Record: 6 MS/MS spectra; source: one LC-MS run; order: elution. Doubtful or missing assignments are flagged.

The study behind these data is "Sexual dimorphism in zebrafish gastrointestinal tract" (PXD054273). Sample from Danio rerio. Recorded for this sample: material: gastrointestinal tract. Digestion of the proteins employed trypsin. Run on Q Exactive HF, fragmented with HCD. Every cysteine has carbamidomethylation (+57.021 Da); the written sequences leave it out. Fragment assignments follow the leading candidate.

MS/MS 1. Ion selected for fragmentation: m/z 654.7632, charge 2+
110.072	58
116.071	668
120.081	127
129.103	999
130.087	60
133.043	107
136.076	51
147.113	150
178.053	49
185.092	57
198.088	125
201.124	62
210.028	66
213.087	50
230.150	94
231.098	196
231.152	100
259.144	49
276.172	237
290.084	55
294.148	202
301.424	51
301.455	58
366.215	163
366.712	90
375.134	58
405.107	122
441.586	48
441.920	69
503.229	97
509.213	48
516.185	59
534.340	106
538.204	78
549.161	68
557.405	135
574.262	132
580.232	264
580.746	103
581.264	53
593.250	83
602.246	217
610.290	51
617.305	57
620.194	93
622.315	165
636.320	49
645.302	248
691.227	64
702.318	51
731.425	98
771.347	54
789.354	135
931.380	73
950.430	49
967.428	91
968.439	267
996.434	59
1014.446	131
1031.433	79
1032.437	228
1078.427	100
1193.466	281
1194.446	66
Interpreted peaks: 116.07 (y1 +P); 231.10 (y2 +D); 503.23 (b4); 574.26 (b5 +A); 645.30 (b6 +A); 702.32 (b7 +G); 789.35 (b8 +S); 1078.43 (b10 +CE); 1193.47 (b11 +D); 213.09 (y2-H2O); 771.35 (b8-H2O); 931.38 (b9-H2O); 617.31 (a6); 375.13 (internal-CDV); 405.11 (internal-CED); 133.04 (Imm-C(cam))
Candidate: KCDVAAGSCEDP (high, 99%)
Elemental formula: C50H81N15O22S2
Calculated monoisotopic mass: 1307.5122 Da
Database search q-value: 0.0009
Protein: Granulin a isoform X1 (grna, A0A8M3B8B0)
Observed mass: 1307.512 Da
Peptide ends: one end was not made by the enzyme

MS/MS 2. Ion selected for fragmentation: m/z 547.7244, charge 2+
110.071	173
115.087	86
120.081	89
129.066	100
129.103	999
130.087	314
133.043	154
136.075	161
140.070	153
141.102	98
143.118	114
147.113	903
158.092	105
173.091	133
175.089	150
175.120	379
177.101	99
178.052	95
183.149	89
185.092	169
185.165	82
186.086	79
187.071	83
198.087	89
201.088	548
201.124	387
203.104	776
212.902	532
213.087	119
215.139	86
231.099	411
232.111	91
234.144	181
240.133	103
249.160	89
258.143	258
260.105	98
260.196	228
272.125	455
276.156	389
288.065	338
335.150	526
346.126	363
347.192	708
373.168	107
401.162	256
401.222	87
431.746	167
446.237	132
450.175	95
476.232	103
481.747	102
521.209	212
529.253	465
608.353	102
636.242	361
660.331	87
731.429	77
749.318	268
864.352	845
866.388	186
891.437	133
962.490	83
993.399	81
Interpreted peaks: 175.12 (y1 +R); 335.15 (y2 +C); 450.18 (y3 +N[Deamidated]); 521.21 (y4 +A); 636.24 (y5 +D); 749.32 (y6 +L); 864.35 (y7 +D); 993.40 (y8 +E); 231.10 (b2 +TE); 346.13 (b3 +D); 158.09 (y1-NH3); 213.09 (b2-H2O); 203.10 (a2); 133.04 (Imm-C(cam))
Candidate: TEDLDAN[Deamidated]CR (high, 99%)
Elemental formula: C41H67N13O20S
Calculated monoisotopic mass: 1093.4346 Da
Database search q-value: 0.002
Protein: Integrin beta (itgb1b, Q3YAA0)
Observed mass: 1093.434 Da

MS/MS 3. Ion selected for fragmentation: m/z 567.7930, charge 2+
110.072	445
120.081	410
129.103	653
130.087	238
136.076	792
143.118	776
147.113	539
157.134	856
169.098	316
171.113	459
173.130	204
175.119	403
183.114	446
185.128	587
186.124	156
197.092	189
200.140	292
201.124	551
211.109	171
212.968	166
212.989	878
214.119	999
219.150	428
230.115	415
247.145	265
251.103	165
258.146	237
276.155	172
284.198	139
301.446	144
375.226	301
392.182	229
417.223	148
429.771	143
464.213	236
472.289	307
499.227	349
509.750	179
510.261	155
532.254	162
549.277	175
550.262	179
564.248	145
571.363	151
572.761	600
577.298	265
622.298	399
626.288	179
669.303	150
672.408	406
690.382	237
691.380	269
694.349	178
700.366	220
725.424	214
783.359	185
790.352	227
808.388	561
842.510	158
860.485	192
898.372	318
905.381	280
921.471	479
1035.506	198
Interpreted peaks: 147.11 (y1 +K); 276.16 (y2 +E); 375.23 (y3 +V); 694.35 (y5 +TW[Dioxidation]); 808.39 (y6 +N); 921.47 (y7 +I); 1035.51 (y8 +N); 214.12 (b2 +VN); 129.10 (y1-H2O); 130.09 (y1-NH3); 258.15 (y2-H2O); 509.75 (y8-NH3++); 197.09 (b2-NH3); 186.12 (a2)
Candidate: VNINTW[Dioxidation]VEK (fairly high, 85%) / something unlisted (very low, 15%)
Elemental formula: C50H79N13O17
Calculated monoisotopic mass: 1133.5717 Da
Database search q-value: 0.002
Observed mass: 1133.571 Da

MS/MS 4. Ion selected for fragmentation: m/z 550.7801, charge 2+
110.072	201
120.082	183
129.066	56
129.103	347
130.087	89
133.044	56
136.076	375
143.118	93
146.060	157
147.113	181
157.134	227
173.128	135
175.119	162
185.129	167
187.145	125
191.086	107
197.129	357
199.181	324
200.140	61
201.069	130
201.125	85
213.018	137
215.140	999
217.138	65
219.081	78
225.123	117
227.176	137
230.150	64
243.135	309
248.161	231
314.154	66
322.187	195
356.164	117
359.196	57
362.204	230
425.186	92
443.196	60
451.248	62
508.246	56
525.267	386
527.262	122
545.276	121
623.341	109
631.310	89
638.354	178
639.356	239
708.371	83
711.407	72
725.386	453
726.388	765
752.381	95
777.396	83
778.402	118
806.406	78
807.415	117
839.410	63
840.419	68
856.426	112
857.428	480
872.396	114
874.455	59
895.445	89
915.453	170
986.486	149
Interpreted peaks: 147.11 (y1 +K); 248.16 (y2 +T); 362.20 (y3 +N); 525.27 (y4 +Y); 638.35 (y5 +L); 725.39 (y6 +S); 856.43 (y7 +M); 243.14 (b2 +EL); 129.10 (y1-H2O); 130.09 (y1-NH3); 230.15 (y2-H2O); 508.25 (y4-NH3); 225.12 (b2-H2O); 356.16 (b3-H2O); 443.20 (b4-H2O); 215.14 (a2); 136.08 (Imm-Y); 639.36 (y5 isotope); 726.39 (y6 isotope); 857.43 (y7 isotope)
Candidate: ELMSLYNTK at M+2 (high, 99%)
Elemental formula: C48H79N11O16S
Calculated monoisotopic mass: 1097.5427 Da
Protein: Carboxypeptidase A4 (cpa4, Q6GMH9)
Observed mass: 1099.546 Da (M+2 peak)

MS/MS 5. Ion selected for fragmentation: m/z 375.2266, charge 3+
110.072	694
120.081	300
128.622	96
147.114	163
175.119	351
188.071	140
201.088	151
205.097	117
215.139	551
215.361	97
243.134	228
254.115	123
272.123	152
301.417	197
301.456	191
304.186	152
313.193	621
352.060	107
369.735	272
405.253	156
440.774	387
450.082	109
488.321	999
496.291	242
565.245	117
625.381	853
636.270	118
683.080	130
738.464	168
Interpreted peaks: 175.12 (y1 +R); 488.32 (y4 +SLL); 625.38 (y5 +H); 313.19 (y5++); 738.46 (y6 +L); 369.74 (y6++); 405.25 (y7++ +A); 440.77 (y8++ +A); 243.13 (b2 +LE); 304.19 (y5-H2O++); 496.29 (y9-H2O++); 215.14 (a2); 201.09 (internal-EA); 254.12 (internal-EAA-H2O); 272.12 (internal-EAA); 110.07 (Imm-H)
Candidate: LEAALHSLLR at M+1 (high, 99%)
Elemental formula: C50H87N15O14
Calculated monoisotopic mass: 1121.6557 Da
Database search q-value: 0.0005
Protein: Family with sequence similarity 49 member Bb (fam49bb, Q6NYL6)
Observed mass: 1122.658 Da (M+1 peak)

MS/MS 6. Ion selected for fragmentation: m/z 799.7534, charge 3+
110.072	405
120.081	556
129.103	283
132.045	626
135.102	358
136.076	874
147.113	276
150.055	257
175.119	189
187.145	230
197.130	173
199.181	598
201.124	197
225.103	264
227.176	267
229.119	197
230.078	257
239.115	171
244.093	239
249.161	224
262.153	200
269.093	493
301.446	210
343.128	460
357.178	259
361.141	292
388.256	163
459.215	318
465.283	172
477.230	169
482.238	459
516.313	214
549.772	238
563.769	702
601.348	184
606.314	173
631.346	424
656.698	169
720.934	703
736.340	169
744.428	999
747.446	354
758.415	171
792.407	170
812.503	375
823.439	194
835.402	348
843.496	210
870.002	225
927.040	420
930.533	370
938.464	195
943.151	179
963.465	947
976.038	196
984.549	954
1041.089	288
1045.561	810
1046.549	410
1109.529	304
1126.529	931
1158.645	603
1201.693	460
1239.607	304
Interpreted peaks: 147.11 (y1 +K); 388.26 (y3 +LQ); 516.31 (y4 +Q); 631.35 (y5 +D); 744.43 (y6 +I); 843.50 (y7 +V); 930.53 (y8 +S); 1045.56 (y9 +D); 1158.65 (y10 +L); 230.08 (b2 +NN[Deamidated]); 736.34 (b7); 835.40 (b8 +V); 963.47 (b9 +Q); 482.24 (b9++); 1126.53 (b10 +Y); 563.77 (b10++); 1239.61 (b11 +I); 129.10 (y1-H2O); 199.18 (internal-IL-CO); 201.12 (internal-N[Deamidated]I-CO); 227.18 (internal-IL); 229.12 (internal-N[Deamidated]I); 244.09 (internal-DQ); 357.18 (internal-N[Deamidated]IQ); 110.07 (Imm-H); 136.08 (Imm-Y)
Candidate: NN[Deamidated]IQHAGVQYILDSVIDQLQK (low, 60%) / N[Deamidated]NIQHAGVQYILDSVIDQLQK (low, 40%)
Protein: Alpha-mannosidase (man2b1, A0A8M2BH83)
Observed mass: 2396.238 Da